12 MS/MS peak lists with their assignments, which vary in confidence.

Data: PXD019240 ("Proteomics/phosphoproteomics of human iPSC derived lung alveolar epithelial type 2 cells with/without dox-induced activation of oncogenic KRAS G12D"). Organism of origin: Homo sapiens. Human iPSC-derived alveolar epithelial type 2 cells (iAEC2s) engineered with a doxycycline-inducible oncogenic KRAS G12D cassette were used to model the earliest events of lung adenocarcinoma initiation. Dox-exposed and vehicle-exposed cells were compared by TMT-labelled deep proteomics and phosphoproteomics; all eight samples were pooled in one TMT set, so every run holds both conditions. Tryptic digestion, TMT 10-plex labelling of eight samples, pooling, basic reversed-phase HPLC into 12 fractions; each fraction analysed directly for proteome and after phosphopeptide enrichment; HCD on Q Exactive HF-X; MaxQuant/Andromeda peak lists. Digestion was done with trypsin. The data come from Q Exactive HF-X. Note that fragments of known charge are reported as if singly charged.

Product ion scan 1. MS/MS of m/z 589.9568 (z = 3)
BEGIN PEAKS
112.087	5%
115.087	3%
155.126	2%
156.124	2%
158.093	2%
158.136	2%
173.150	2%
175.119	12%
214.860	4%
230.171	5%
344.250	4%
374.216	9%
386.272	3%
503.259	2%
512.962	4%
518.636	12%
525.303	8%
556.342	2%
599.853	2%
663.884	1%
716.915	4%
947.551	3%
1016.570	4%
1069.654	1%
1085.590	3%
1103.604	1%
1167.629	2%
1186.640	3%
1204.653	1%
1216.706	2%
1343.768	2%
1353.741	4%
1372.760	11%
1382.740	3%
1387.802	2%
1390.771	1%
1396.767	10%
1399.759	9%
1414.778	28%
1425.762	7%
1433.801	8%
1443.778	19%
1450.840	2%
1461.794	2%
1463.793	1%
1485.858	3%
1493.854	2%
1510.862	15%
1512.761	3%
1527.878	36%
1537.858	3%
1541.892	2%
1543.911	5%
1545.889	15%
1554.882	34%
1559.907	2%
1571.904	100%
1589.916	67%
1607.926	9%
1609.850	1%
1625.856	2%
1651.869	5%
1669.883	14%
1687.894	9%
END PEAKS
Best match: (+229.16)-RT(+79.97)SS(+79.97)K(+229.16)SEAGAR - fair / (+229.16)-RTS(+79.97)S(+79.97)K(+229.16)SEAGAR - speculative / (+229.16)-RT(+79.97)SSK(+229.16)S(+79.97)EAGAR - speculative
Localization is not certain.
Interpreted peaks, assuming the first:
112.087 → immonium R-NH3
158.093 → y1-NH3
175.119 → y1
230.171 → intact tag
374.216 → y4
386.272 → b1
503.259 → y5
556.342 → b3-H3PO4
947.551 → y7
1016.570 → y8-H3PO4
1103.604 → y9-H3PO4
1167.629 → b6-H3PO4

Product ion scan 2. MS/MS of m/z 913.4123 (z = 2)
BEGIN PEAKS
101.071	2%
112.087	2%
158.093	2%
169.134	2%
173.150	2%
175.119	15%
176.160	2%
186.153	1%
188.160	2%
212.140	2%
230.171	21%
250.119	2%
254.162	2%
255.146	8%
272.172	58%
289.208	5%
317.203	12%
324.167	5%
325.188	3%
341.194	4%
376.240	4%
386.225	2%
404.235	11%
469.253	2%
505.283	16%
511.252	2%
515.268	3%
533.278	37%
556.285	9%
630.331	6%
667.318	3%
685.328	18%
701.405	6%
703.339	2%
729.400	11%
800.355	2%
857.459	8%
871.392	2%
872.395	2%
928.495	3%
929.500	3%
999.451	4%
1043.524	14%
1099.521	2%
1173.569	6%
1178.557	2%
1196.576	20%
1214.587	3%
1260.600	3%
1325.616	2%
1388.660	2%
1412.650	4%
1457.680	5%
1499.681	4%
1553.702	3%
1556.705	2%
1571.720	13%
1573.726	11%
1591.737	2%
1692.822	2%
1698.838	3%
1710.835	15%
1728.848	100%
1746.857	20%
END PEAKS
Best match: (+229.16)-SSEPVQADESQS(+79.97)PR - firm
Interpreted peaks:
101.071 → immonium Q
112.087 → immonium R-NH3
158.093 → y1-NH3
175.119 → y1
230.171 → intact tag
254.162 → y2-H2O
255.146 → y2-NH3
272.172 → y2
289.208 → a1
317.203 → b1
325.188 → int(PVQ)
341.194 → y3-H3PO4
376.240 → a2
386.225 → b2-H2O
404.235 → b2
469.253 → y4-H3PO4
505.283 → a3
511.252 → int(PVQAD)
515.268 → b3-H2O
533.278 → b3
556.285 → y5-H3PO4
630.331 → b4
685.328 → y6-H3PO4
701.405 → a5
729.400 → b5
800.355 → y7-H3PO4
857.459 → b6
871.392 → y8-H3PO4
928.495 → b7
929.500 → b7 iso1
999.451 → y9-H3PO4
1043.524 → b8

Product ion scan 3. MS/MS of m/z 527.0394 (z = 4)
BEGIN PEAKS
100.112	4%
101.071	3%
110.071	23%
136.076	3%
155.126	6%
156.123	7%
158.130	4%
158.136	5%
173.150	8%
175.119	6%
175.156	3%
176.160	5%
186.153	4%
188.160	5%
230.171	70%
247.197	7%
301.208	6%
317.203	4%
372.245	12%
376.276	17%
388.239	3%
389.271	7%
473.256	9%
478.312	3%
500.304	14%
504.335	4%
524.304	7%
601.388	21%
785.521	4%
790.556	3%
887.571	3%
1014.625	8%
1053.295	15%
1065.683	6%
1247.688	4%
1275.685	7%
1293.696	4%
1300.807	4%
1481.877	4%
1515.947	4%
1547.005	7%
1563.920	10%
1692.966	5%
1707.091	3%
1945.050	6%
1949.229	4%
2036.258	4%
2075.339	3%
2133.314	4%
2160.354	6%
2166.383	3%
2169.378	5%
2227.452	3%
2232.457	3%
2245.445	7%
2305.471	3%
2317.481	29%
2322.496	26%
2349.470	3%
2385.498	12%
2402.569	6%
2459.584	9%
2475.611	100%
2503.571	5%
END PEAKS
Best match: (+229.16)-SSS(+79.97)PHDK(+229.16)NLPQK(+229.16) - fair / (+229.16)-SS(+79.97)SPHDK(+229.16)NLPQK(+229.16) - speculative
Localization is not certain.
Interpreted peaks, assuming the first:
101.071 → immonium Q
110.071 → immonium H
230.171 → intact tag
317.203 → b1
376.276 → y1
473.256 → b3-H3PO4
504.335 → y2
601.388 → y3
1293.696 → b8-H3PO4
1300.807 → y7

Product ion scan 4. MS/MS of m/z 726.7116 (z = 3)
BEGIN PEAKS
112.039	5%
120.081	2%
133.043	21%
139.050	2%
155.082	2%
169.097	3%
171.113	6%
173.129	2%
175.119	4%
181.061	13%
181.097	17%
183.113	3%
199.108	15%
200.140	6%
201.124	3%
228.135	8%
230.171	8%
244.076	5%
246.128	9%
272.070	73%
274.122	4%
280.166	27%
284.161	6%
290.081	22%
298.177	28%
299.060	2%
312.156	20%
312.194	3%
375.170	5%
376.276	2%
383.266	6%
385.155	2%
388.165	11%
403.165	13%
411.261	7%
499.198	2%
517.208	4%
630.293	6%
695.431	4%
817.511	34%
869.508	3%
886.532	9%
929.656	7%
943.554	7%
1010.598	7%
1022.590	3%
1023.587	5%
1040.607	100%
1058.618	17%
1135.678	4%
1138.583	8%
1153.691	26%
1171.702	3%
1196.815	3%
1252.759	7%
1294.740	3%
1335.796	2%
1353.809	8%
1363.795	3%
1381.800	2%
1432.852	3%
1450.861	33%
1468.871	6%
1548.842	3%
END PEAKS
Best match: (+42.01)-SC(+57.02)INLPTVLPGS(+79.97)PSK(+229.16)TR - firm
Interpreted peaks:
133.043 → immonium C(cam)
155.082 → int(PG)
171.113 → int(PT-CO)
173.129 → int(TV-CO)
175.119 → y1
181.097 → int(PT-H2O)
183.113 → int(TV-H2O)
199.108 → int(PT)
200.140 → int(IN-CO)
201.124 → int(TV)
228.135 → int(IN)
230.171 → intact tag
246.128 → int(C(+57.02)I-CO)
272.070 → b2-H2O
274.122 → int(C(+57.02)I)
280.166 → int(PTV-H2O)
290.081 → b2
298.177 → int(PTV)
312.194 → int(LPT)
375.170 → a3
385.155 → b3-H2O
388.165 → int(C(+57.02)IN)
403.165 → b3
411.261 → int(LPTV)
499.198 → b4-H2O
517.208 → b4
630.293 → b5
817.511 → y5
886.532 → y6-H3PO4
943.554 → y7-H3PO4
1040.607 → y8-H3PO4
1138.583 → y8
1153.691 → y9-H3PO4
1252.759 → y10-H3PO4
1353.809 → y11-H3PO4
1450.861 → y12-H3PO4
1548.842 → y12

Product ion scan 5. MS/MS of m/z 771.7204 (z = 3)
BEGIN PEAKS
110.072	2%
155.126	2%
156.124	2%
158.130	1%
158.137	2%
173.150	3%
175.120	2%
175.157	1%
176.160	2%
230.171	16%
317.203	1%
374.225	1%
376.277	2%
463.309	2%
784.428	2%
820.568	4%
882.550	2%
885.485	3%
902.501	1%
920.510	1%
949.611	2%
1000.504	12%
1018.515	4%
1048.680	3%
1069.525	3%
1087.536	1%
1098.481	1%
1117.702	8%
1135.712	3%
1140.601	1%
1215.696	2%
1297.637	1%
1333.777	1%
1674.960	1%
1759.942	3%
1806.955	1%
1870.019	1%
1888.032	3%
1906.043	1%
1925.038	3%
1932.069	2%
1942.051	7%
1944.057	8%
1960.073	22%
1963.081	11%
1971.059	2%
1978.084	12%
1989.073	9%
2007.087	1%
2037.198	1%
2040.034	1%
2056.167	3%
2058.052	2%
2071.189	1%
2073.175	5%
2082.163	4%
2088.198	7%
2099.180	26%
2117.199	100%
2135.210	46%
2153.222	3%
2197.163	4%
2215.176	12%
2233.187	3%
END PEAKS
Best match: (+229.16)-SGS(+79.97)QGRTDS(+79.97)VEK(+229.16)SK(+229.16) - good
Interpreted peaks:
230.171 → intact tag
317.203 → b1
374.225 → b2
376.277 → y1
463.309 → y2
784.428 → b6-H3PO4
820.568 → y3
885.485 → b7-H3PO4
949.611 → y4
1000.504 → b8-H3PO4
1048.680 → y5
1098.481 → b8
1117.702 → y6-H3PO4
1333.777 → y8-H3PO4
1674.960 → y11-H3PO4

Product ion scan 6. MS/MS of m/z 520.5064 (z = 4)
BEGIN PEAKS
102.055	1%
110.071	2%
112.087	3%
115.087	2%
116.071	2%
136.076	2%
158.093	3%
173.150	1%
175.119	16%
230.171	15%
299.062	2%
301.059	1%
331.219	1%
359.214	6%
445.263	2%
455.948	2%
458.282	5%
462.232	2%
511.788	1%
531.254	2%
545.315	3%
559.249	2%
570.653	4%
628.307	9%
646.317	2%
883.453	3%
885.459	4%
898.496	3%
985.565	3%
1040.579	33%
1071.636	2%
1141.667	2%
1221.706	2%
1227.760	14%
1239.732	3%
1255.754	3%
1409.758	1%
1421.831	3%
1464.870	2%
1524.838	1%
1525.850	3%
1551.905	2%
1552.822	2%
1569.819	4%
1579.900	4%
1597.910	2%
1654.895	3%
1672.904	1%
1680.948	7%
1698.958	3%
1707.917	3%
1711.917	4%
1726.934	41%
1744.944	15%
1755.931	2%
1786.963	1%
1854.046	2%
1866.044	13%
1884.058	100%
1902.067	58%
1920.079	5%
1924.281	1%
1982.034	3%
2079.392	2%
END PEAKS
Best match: (+229.16)-EVSQS(+79.97)RK(+229.16)PS(+79.97)ASER - good
Interpreted peaks:
102.055 → immonium E
112.087 → immonium R-NH3
158.093 → y1-NH3
175.119 → y1
230.171 → intact tag
331.219 → a1
359.214 → b1
458.282 → b2
462.232 → y4
531.254 → y5-H3PO4
545.315 → b3
628.307 → y6-H3PO4
898.496 → b6-H3PO4
985.565 → y7-H3PO4
1141.667 → y8-H3PO4
1255.754 → b7-H3PO4

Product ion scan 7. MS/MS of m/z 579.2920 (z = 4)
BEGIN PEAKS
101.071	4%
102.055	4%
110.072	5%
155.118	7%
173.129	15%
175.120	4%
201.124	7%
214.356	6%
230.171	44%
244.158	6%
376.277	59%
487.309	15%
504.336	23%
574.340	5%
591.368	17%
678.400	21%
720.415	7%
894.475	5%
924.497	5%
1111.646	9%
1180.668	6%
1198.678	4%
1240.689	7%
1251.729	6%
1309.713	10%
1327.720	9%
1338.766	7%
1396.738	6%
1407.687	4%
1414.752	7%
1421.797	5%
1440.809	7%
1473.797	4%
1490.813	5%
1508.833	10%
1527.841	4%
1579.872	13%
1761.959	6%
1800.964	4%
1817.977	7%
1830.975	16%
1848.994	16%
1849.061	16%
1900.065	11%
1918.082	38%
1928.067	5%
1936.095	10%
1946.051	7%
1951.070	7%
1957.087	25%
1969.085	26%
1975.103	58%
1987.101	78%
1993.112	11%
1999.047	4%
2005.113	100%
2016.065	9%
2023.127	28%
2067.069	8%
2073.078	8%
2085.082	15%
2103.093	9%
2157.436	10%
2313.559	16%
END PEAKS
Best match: (+229.16)-LGSSS(+79.97)TSIPHLSS(+79.97)PPTK(+229.16) - speculative / (+229.16)-LGSSSTSIPHLS(+79.97)S(+79.97)PPTK(+229.16) - speculative / (+229.16)-LGSSSTS(+79.97)IPHLSS(+79.97)PPTK(+229.16) - speculative / (+229.16)-LGSSST(+79.97)SIPHLSS(+79.97)PPTK(+229.16) - speculative
Localization is not certain.
Interpreted peaks, assuming the first:
110.072 → immonium H
230.171 → intact tag
376.277 → y1
487.309 → b3
574.340 → b4

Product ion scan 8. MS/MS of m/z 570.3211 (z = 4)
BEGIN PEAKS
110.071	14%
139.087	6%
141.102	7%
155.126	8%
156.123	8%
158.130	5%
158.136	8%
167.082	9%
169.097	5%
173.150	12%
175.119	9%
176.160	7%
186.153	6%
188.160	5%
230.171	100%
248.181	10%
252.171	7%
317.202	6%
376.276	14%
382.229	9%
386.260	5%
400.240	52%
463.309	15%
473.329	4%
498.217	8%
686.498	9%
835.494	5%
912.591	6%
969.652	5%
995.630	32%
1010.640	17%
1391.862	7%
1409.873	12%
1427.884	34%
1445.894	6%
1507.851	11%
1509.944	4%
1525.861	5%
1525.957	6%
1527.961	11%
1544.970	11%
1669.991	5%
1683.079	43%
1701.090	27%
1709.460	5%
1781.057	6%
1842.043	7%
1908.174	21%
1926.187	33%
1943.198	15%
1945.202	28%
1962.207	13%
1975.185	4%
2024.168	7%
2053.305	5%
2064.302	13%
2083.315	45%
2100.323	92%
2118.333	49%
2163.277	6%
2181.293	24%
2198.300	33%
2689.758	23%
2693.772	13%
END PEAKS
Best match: (+229.16)-ST(+79.97)PEK(+229.16)K(+229.16)S(+79.97)PLSK(+229.16) - good
Interpreted peaks:
230.171 → intact tag
317.202 → b1
376.276 → y1
400.240 → b2-H3PO4
463.309 → y2
498.217 → b2
1507.851 → b7-H3PO4
1683.079 → y9-H3PO4
1781.057 → y9

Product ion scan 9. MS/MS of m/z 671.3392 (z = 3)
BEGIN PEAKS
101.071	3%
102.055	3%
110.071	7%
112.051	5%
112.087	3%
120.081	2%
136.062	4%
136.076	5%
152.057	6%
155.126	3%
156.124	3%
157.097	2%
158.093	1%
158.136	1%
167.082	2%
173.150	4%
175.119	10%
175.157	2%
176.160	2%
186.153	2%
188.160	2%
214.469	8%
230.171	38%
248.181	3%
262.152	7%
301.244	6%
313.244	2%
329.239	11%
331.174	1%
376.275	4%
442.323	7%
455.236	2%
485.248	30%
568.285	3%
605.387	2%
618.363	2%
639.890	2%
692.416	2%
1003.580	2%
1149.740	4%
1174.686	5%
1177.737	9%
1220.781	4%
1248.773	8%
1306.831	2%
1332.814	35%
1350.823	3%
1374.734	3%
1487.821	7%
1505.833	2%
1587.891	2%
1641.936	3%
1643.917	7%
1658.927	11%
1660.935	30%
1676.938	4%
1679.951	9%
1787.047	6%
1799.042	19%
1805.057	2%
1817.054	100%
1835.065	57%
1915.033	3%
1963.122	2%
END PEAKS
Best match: (+229.16)-VLYSQK(+229.16)AT(+79.97)PGS(+79.97)SR - good
Interpreted peaks:
101.071 → immonium Q
112.087 → immonium R-NH3
136.076 → immonium Y
158.093 → y1-NH3
175.119 → y1
230.171 → intact tag
262.152 → y2
301.244 → a1
329.239 → b1
331.174 → y3-H3PO4
442.323 → b2
485.248 → y5-H3PO4
605.387 → b3
692.416 → b4
1149.740 → a6
1177.737 → b6
1220.781 → a7
1248.773 → b7

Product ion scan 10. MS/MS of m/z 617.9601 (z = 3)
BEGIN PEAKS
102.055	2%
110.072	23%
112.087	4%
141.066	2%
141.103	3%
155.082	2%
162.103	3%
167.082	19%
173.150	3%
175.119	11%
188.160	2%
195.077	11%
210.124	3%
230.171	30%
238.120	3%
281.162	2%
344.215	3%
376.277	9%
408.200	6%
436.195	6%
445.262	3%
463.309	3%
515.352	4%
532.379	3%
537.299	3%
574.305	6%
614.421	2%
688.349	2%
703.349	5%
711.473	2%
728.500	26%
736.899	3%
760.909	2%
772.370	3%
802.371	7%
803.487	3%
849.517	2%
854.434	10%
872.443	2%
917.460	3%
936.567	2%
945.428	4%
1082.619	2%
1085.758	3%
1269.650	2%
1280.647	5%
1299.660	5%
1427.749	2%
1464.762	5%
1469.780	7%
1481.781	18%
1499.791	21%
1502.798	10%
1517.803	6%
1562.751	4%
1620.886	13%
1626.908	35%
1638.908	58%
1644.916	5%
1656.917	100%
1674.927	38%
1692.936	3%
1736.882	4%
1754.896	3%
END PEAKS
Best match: (+229.16)-NTEES(+79.97)SS(+79.97)PVRK(+229.16) - tentative / (+229.16)-NTEESS(+79.97)S(+79.97)PVRK(+229.16) - speculative / (+229.16)-NTEES(+79.97)S(+79.97)SPVRK(+229.16) - speculative
Localization is not certain.
Interpreted peaks, assuming the first:
102.055 → immonium E
112.087 → immonium R-NH3
230.171 → intact tag
344.215 → b1
376.277 → y1
445.262 → b2
515.352 → y2-NH3
532.379 → y2
574.305 → b3
614.421 → y3-NH3
703.349 → b4
711.473 → y4-NH3
728.500 → y4
772.370 → b5-H3PO4

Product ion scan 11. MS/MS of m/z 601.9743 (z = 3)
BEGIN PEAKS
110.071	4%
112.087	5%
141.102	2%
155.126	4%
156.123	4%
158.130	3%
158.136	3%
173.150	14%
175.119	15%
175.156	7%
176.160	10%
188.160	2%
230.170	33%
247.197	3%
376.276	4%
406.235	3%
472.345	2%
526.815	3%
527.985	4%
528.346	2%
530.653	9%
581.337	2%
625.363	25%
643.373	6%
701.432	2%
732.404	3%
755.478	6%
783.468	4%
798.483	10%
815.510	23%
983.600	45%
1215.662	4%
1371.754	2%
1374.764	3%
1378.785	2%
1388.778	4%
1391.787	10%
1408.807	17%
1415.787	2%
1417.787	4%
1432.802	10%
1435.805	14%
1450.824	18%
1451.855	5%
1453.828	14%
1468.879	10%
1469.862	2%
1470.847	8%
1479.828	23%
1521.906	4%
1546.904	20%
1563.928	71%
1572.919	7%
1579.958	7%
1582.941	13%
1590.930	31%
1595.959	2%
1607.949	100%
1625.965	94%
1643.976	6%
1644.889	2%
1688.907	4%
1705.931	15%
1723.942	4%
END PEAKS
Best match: (+229.16)-S(+79.97)RTS(+79.97)PAPWK(+229.16)R - fair / (+229.16)-SRT(+79.97)S(+79.97)PAPWK(+229.16)R - speculative
Localization is not certain.
Interpreted peaks, assuming the first:
112.087 → immonium R-NH3
175.119 → y1
230.170 → intact tag
526.815 → y7-H3PO4 2+
701.432 → y3-NH3
798.483 → y4-NH3
815.510 → y4
983.600 → y6

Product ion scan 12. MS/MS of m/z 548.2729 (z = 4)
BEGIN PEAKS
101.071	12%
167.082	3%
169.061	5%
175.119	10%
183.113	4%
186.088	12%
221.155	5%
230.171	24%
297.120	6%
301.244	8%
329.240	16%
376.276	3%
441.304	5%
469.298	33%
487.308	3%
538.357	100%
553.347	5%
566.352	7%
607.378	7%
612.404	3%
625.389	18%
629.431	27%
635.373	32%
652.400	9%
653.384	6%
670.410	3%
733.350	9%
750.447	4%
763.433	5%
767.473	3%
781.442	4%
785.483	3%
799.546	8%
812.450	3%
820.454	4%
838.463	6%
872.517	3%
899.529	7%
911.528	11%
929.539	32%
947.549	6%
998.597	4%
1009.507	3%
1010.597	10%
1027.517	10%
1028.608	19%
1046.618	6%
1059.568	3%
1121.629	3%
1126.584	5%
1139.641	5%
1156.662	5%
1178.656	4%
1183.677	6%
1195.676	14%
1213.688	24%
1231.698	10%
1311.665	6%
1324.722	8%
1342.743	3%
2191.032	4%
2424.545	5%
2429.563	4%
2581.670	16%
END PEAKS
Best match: (+229.16)-VAS(+79.97)PSQGQVGSSS(+79.97)PK(+229.16)R - fair / (+229.16)-VAS(+79.97)PSQGQVGSS(+79.97)SPK(+229.16)R - speculative / (+229.16)-VASPS(+79.97)QGQVGSSS(+79.97)PK(+229.16)R - speculative
Localization is not certain.
Interpreted peaks, assuming the first:
101.071 → immonium Q
175.119 → y1
230.171 → intact tag
301.244 → a1
329.240 → b1
469.298 → b3-H3PO4
566.352 → b4-H3PO4
612.404 → y3-NH3
629.431 → y3
653.384 → b5-H3PO4
733.350 → b5-H2O
781.442 → b6-H3PO4
785.483 → y5-H3PO4
838.463 → b7-H3PO4
872.517 → y6-H3PO4
929.539 → y7-H3PO4
1009.507 → y7-H2O
1027.517 → y7
1028.608 → y8-H3PO4
1126.584 → y8
1156.662 → y9-H3PO4
1213.688 → y10-H3PO4
1311.665 → y10